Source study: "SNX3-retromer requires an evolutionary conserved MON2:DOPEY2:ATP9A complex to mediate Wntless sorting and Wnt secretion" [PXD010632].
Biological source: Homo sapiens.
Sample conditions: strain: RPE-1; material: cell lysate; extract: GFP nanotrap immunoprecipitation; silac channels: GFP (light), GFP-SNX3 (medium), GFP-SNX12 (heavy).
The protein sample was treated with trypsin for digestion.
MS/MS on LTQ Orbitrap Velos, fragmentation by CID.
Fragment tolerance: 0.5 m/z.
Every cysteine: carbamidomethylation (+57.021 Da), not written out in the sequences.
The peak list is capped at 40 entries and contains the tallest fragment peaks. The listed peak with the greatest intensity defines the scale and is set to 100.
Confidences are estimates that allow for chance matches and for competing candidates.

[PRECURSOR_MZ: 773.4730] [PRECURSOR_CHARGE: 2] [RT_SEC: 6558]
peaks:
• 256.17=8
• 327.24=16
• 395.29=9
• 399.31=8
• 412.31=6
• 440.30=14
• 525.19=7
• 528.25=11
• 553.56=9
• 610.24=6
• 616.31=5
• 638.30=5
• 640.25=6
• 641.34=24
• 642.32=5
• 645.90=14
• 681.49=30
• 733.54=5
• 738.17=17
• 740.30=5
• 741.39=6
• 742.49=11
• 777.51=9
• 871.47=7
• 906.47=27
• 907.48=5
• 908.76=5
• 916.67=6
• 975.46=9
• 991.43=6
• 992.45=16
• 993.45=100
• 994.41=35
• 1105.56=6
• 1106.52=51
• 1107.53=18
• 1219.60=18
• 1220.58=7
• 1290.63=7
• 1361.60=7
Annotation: y3 399.31 | y4 528.25 | y5 641.34 | y6 777.51 | y7 906.47 | y8 993.45 | y9 1106.52 | y10 1219.60 | y10²⁺ 610.24 | y11 1290.63 | y11²⁺ 645.90 | y13²⁺ 738.17 | b3 256.17 | b4 327.24 | b5 440.30 | b7 640.25 | y8-H2O 975.46 | a5 412.31 | a6 525.19 | a8 741.39 | b6 or y9²⁺ 553.56 | y12²⁺ or b13²⁺ 681.49 | y5 13C 642.32 | y7 13C 907.48 | y8 13C 994.41 | y9 13C 1107.53 | y10 13C 1220.58
Peptide candidates:
1. AIAALISEK(+8.01)LETLR(+10.01) (0.99)
Modifications: a heavy SILAC label on K9 and a heavy SILAC label on R14
Calculated monoisotopic mass: 1544.9257 Da
Precursor error: +3.7 ppm
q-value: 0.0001
Protein: DnaJ homolog subfamily C member 10 (DNAJC10, Q8IXB1)
Neutral mass: 1544.931 Da
Order not fixed by the main ion series: I2-A3, T12-R14